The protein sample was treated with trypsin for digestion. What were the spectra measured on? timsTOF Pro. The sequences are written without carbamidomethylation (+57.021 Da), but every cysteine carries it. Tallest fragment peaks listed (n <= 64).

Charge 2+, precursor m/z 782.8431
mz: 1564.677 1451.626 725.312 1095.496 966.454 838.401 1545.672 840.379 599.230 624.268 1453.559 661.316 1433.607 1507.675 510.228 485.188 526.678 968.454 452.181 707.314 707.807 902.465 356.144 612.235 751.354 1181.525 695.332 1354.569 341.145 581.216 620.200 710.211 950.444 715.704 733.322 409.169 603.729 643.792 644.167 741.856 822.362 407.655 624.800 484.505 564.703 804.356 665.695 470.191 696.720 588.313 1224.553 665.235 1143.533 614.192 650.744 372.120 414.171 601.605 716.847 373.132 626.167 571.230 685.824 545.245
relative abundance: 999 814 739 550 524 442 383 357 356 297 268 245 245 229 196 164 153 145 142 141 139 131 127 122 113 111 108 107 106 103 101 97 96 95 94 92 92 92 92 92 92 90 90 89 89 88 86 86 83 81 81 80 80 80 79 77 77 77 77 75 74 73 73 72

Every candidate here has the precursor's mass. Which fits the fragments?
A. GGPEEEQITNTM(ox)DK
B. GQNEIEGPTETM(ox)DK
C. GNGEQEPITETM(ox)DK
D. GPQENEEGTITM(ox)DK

Choice A, GGPEEEQITNTM(ox)DK. Tally of matched b and y ions: 13 for A, 3 for B, 4 for C and 3 for D.

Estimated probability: 0.99
Matched peaks:
m/z 341.15: b4
m/z 356.14: PEE internal
m/z 409.17: y3
m/z 452.18: b5-H2O
m/z 470.19: b5
m/z 485.19: PEEE internal
m/z 510.23: y4
m/z 581.22: b6-H2O
m/z 599.23: b6
m/z 624.27: y5
m/z 661.32: y6-CH4SO
m/z 707.31: y6-H2O
m/z 725.31: y6
m/z 822.36: b8-H2O
m/z 838.40: y7
m/z 840.38: b8
m/z 902.47: y8-CH4SO
m/z 966.45: y8
m/z 1095.50: y9
m/z 1224.55: y10
m/z 1433.61: y12-NH3
m/z 1507.68: y13
m/z 1564.68: precursor